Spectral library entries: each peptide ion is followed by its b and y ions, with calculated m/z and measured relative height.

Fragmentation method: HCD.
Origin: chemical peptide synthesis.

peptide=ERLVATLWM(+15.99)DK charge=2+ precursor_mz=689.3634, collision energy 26
MZ 624.842; abundance 100; ann y10^2
MZ 783.472; abundance 54; ann b7
MZ 262.140; abundance 46; ann y2
MZ 969.552; abundance 44; ann b8
MZ 147.113; abundance 36; ann y1
MZ 409.175; abundance 33; ann y3
MZ 1231.614; abundance 33; ann b10
MZ 1116.587; abundance 31; ann b9
MZ 595.254; abundance 31; ann y4
MZ 880.423; abundance 20; ann y7
MZ 670.388; abundance 18; ann b6
MZ 569.341; abundance 18; ann b5
MZ 498.303; abundance 16; ann b4
MZ 708.339; abundance 13; ann y5
MZ 1092.576; abundance 13; ann y9
MZ 809.386; abundance 12; ann y6
MZ 286.151; abundance 12; ann b2
MZ 616.311; abundance 4; ann b10^2
MZ 558.797; abundance 3; ann b9^2
MZ 979.492; abundance 3; ann y8
MZ 399.235; abundance 3; ann b3

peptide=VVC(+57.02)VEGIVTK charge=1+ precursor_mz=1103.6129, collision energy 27
MZ 757.391; abundance 100; ann b7
MZ 644.307; abundance 71; ann b6
MZ 517.334; abundance 43; ann y5
MZ 856.460; abundance 41; ann b8
MZ 646.377; abundance 36; ann y6
MZ 905.476; abundance 28; ann y8
MZ 359.175; abundance 22; ann b3
MZ 957.507; abundance 21; ann b9
MZ 587.286; abundance 19; ann b5
MZ 745.445; abundance 18; ann y7
MZ 347.229; abundance 14; ann y3

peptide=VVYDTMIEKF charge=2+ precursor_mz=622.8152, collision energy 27
MZ 1046.486; abundance 100; ann y8
MZ 199.144; abundance 38; ann b2
MZ 166.086; abundance 30; ann y1
MZ 883.423; abundance 19; ann y7
MZ 768.396; abundance 16; ann y6
MZ 951.449; abundance 15; ann b8
MZ 294.181; abundance 13; ann y2
MZ 1145.555; abundance 10; ann y9
MZ 423.224; abundance 9; ann y3
MZ 536.308; abundance 8; ann y4
MZ 667.348; abundance 6; ann y5
MZ 477.234; abundance 3; ann b4
MZ 578.282; abundance 3; ann b5
MZ 362.207; abundance 2; ann b3